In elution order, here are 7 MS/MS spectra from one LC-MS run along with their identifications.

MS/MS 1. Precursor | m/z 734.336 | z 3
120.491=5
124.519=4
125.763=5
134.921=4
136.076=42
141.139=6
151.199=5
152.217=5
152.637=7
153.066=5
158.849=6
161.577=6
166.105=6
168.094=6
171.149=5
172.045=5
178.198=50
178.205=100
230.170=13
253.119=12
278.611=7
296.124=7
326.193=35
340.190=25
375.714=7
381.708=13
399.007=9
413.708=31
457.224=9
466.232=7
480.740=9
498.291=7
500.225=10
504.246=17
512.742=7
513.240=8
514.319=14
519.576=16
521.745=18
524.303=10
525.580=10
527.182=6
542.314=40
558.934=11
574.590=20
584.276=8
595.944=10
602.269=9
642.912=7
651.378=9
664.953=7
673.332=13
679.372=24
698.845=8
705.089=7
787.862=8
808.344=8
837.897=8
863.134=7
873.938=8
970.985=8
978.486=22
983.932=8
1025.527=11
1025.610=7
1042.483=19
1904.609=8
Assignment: (tmt)-GPGTHM(ox)SEPPHSNM(ox)QVYA
Estimated probability: 0.90
Formula: C90[13C]4H142N25[15N]O31S2
Cleavages seen: 7 of 17
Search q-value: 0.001
Protein's organism: Mus musculus
Fragment annotation:
- imm. Y, 136.076
- cleaved tag, 230.170
- y2, 253.119
- b5²⁺, 340.190
- b6²⁺, 413.708
- b7²⁺, 457.224
- b8-H2O²⁺, 512.742
- b8-H2O²⁺ M+1, 513.240
- a4, 514.319
- b8²⁺, 521.745
- b4-H2O, 524.303
- b4, 542.314
- a5, 651.378
- b5, 679.372
- b13²⁺, 787.862
- b8-CH4SO, 978.486
- b8, 1042.483

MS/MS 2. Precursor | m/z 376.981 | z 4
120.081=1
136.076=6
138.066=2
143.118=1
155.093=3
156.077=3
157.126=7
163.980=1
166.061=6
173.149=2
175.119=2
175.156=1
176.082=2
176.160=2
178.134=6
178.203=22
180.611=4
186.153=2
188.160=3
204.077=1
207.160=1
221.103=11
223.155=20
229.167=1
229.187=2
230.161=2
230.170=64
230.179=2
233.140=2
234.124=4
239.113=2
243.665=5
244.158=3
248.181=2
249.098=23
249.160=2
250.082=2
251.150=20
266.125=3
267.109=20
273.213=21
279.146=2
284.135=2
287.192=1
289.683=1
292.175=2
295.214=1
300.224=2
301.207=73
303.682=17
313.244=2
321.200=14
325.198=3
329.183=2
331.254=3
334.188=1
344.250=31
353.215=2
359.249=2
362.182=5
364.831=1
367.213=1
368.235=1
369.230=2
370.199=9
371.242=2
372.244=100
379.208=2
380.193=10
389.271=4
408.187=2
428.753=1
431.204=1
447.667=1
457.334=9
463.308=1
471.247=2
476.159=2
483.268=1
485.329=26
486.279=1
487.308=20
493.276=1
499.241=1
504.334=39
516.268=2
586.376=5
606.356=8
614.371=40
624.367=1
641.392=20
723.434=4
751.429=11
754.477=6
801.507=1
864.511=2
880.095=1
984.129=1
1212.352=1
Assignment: (tmt)-AAIEHLHQK(tmt)
Estimated probability: 0.99
Formula: C62[13C]8H115N17[15N]2O17
Cleavages seen: 7 of 8
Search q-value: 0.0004
Protein's organism: Mus musculus
Fragment annotation:
- internal-HL-CO, 223.155
- cleaved tag, 230.170
- internal-EH-CO, 239.113
- y2-NH3²⁺, 244.158
- internal-EH-H2O, 249.098
- internal-HL, 251.150
- internal-HQ, 266.125
- internal-EH, 267.109
- a1, 273.213
- b1, 301.207
- y3²⁺, 321.200
- a2, 344.250
- y1-NH3, 359.249
- internal-IEH-H2O, 362.182
- b5-H2O²⁺, 367.213
- y4-NH3²⁺, 369.230
- b2, 372.244
- internal-LHQ, 379.208
- internal-IEH, 380.193
- a3, 457.334
- b3, 485.329
- y2-NH3, 487.308
- internal-IEHL, 493.276
- y2, 504.334
- internal-HLHQ, 516.268
- a4, 586.376
- b4, 614.371
- y3-NH3, 624.367
- y3, 641.392
- a5, 723.434
- b5, 751.429
- y4, 754.477
- b6, 864.511

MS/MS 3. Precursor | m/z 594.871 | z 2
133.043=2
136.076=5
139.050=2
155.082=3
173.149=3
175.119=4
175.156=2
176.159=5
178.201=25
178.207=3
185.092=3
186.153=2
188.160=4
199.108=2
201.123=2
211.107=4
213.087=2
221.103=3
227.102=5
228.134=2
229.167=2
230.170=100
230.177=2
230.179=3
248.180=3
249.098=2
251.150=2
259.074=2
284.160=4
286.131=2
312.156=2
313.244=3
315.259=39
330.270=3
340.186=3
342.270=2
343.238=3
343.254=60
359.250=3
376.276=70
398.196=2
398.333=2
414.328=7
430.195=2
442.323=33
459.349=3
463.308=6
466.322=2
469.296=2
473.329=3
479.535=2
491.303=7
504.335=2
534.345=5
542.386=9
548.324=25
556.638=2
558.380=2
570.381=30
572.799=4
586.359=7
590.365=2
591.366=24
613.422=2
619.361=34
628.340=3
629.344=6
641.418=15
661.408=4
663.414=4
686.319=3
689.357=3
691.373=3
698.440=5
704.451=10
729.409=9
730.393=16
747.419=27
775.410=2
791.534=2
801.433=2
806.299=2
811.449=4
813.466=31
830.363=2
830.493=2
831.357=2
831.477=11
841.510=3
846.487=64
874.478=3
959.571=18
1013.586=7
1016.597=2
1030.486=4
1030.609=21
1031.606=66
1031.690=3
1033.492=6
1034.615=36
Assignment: (tmt)-IVQAGDK(tmt)
Estimated probability: 0.99
Formula: C47[13C]8H95N11[15N]2O15
Cleavages seen: 6 of 6
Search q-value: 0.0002
Protein's organism: Mus musculus
Fragment annotation:
- internal-VQ, 228.134
- cleaved tag, 230.170
- a1, 315.259
- b1, 343.254
- y1-NH3, 359.250
- y1, 376.276
- a2, 414.328
- b2, 442.323
- y2, 491.303
- a3, 542.386
- y3, 548.324
- b3, 570.381
- precursor-NH3²⁺, 586.359
- a4, 613.422
- y4, 619.361
- b4, 641.418
- b5, 698.440
- y5-H2O, 729.409
- y5-NH3, 730.393
- y5, 747.419
- b6, 813.466
- y6, 846.487

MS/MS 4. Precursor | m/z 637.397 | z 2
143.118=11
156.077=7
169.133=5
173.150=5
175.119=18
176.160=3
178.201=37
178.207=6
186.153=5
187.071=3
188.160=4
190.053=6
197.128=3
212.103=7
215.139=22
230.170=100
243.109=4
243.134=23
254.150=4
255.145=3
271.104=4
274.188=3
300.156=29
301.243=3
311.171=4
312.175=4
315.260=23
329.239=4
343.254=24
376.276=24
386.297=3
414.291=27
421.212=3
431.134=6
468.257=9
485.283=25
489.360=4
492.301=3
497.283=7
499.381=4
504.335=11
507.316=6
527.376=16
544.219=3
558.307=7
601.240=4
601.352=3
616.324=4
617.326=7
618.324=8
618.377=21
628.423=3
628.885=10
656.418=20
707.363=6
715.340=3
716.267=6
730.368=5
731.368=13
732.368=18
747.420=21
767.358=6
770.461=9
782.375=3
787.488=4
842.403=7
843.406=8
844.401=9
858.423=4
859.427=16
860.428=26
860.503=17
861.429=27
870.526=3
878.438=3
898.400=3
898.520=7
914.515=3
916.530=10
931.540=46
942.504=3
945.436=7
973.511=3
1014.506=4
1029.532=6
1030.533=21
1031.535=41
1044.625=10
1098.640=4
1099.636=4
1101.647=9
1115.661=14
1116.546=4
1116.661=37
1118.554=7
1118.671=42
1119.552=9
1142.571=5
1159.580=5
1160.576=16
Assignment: (tmt)-IALENQK(tmt)
Estimated probability: 0.99
Formula: C51[13C]8H102N12[15N]2O16
Cleavages seen: 6 of 6
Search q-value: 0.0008
Protein's organism: Mus musculus
Fragment annotation:
- cleaved tag, 230.170
- a1, 315.260
- b1, 343.254
- y1, 376.276
- a2, 386.297
- b2, 414.291
- a3, 499.381
- y2, 504.335
- b3, 527.376
- y3-NH3, 601.352
- y3, 618.377
- a4, 628.423
- precursor-NH3²⁺, 628.885
- b4, 656.418
- y4, 747.420
- b5, 770.461
- y5, 860.503
- a6, 870.526
- b6, 898.520
- y6-NH3, 914.515
- y6, 931.540

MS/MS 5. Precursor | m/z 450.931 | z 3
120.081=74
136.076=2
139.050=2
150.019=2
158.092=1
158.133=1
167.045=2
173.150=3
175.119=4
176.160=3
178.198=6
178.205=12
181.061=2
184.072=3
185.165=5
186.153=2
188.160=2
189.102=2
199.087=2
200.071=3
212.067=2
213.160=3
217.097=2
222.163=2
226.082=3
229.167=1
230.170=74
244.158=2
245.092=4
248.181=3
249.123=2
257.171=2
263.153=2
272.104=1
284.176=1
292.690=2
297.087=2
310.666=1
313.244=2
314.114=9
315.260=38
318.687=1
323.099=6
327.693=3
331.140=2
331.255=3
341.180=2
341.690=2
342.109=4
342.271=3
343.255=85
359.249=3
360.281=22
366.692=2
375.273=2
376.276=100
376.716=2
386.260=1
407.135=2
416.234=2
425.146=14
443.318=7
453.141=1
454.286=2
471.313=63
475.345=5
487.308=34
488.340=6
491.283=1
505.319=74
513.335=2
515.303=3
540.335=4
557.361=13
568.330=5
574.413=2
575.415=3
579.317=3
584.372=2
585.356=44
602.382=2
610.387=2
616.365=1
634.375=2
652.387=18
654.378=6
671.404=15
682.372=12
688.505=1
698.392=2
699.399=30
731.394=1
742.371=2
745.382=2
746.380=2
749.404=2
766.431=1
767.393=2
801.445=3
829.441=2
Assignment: (tmt)-IQNNFEK(tmt)
Estimated probability: 0.99
Formula: C55[13C]8H101N13[15N]2O17
Cleavages seen: 6 of 6
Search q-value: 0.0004
Protein's organism: Mus musculus
Fragment annotation:
- imm. F, 120.081
- cleaved tag, 230.170
- y2-H2O²⁺, 244.158
- a1, 315.260
- b1, 343.255
- y1-NH3, 359.249
- y1, 376.276
- a2, 443.318
- b2-NH3, 454.286
- b2, 471.313
- y2-H2O, 487.308
- y2, 505.319
- a3, 557.361
- b3-NH3, 568.330
- b3, 585.356
- y3-H2O, 634.375
- y3, 652.387
- a4, 671.404
- b4-NH3, 682.372
- b4, 699.399
- y4-NH3, 749.404
- y4, 766.431
- b5-NH3, 829.441

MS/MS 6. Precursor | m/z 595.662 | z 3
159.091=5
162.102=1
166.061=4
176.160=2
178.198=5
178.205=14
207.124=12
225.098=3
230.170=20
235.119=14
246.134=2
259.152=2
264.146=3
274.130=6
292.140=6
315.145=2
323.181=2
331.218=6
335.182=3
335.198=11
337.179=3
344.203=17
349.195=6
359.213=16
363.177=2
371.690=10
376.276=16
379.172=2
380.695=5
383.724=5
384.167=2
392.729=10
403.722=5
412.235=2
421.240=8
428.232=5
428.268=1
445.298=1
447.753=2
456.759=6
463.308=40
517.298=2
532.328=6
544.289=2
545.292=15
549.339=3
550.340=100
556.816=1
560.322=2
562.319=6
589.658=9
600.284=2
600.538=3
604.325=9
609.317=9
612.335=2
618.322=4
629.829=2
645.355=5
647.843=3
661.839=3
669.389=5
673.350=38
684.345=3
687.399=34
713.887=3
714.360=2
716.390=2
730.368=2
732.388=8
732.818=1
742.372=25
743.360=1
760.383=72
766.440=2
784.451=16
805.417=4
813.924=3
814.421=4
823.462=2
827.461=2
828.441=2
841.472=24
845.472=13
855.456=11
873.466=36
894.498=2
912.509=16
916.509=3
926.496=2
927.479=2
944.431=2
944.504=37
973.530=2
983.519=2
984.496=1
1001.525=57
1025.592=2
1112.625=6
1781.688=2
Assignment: (tmt)-EWQSLAGPHSSK(tmt)
Estimated probability: 0.99
Formula: C74[13C]8H127N19[15N]2O23
Cleavages seen: 11 of 11
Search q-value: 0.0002
Protein's organism: Mus musculus
Fragment annotation:
- imm. W, 159.091
- internal-PH-CO, 207.124
- internal-HS, 225.098
- cleaved tag, 230.170
- internal-PH, 235.119
- internal-GPH, 292.140
- internal-WQ, 315.145
- a1, 331.218
- y4-H2O²⁺, 335.198
- y4²⁺, 344.203
- b1, 359.213
- internal-AGPH, 363.177
- y1, 376.276
- internal-GPHS, 379.172
- y5-H2O²⁺, 383.724
- y5²⁺, 392.729
- y6-H2O²⁺, 412.235
- y6²⁺, 421.240
- y2-H2O, 445.298
- y7-H2O²⁺, 447.753
- y7²⁺, 456.759
- y2, 463.308
- a2, 517.298
- y3-H2O, 532.328
- b2, 545.292
- y3, 550.340
- y9²⁺, 556.816
- precursor-H2O³⁺, 589.658
- b9-H2O²⁺, 609.317
- y10-NH3²⁺, 612.335
- b9²⁺, 618.322
- a3, 645.355
- b10²⁺, 661.839
- y4-H2O, 669.389
- b3, 673.350
- y4, 687.399
- y11²⁺, 713.887
- a4, 732.388
- b4-H2O, 742.372
- b4-NH3, 743.360
- b4, 760.383
- y5-H2O, 766.440
- y5, 784.451
- y6-H2O, 823.462
- y6, 841.472
- a5, 845.472
- b5-H2O, 855.456
- b5, 873.466
- y7-H2O, 894.498
- y7, 912.509
- a6, 916.509
- b6-H2O, 926.496
- b6-NH3, 927.479
- b6, 944.504
- a7, 973.530
- b7-H2O, 983.519
- b7-NH3, 984.496
- b7, 1001.525
- y8, 1025.592
- y9, 1112.625

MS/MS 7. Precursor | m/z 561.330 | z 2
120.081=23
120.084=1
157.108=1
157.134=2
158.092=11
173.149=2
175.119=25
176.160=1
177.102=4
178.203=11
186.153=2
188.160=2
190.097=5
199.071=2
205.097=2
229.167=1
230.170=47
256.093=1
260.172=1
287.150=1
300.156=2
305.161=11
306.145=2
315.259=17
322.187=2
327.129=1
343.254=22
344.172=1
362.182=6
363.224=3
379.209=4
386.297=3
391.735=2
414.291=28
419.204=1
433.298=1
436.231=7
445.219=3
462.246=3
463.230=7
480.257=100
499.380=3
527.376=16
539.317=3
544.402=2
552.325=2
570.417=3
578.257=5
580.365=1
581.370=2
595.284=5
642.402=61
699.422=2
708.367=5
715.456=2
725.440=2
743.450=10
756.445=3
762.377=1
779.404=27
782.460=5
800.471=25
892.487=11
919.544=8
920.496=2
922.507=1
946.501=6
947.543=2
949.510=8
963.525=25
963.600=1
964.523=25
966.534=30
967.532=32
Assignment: (tmt)-IAIDTGFR
Estimated probability: 0.99
Formula: C48[13C]4H85N12[15N]O14
Cleavages seen: 7 of 7
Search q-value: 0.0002
Protein's organism: Mus musculus
Fragment annotation:
- imm. F, 120.081
- y1-H2O, 157.108
- y1-NH3, 158.092
- y1, 175.119
- internal-GF-CO, 177.102
- internal-GF, 205.097
- cleaved tag, 230.170
- internal-AID, 300.156
- y2-NH3, 305.161
- internal-TGF, 306.145
- a1, 315.259
- y2, 322.187
- b1, 343.254
- y3-NH3, 362.182
- y3, 379.209
- a2, 386.297
- b2, 414.291
- y4-H2O, 462.246
- y4-NH3, 463.230
- y4, 480.257
- a3, 499.380
- b3, 527.376
- precursor-H2O²⁺, 552.325
- y5-NH3, 578.257
- y5, 595.284
- b4, 642.402
- y6, 708.367
- a5, 715.456
- b5-H2O, 725.440
- b5, 743.450
- y7-NH3, 762.377
- y7, 779.404
- b6-H2O, 782.460
- b6, 800.471
- a7, 919.544
- b7, 947.543

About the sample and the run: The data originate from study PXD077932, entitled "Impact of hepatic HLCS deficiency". This one is from Mus musculus. Recorded for this sample: run type: fraction series; material: liver; genotype: Hlcs floxed; time: 24 h fasted; tmt mix: eGFP-injected control and iCre-injected Hlcs liver knockout; fraction: 6. Digestion: trypsin. Instrument: Orbitrap Fusion Lumos, HCD.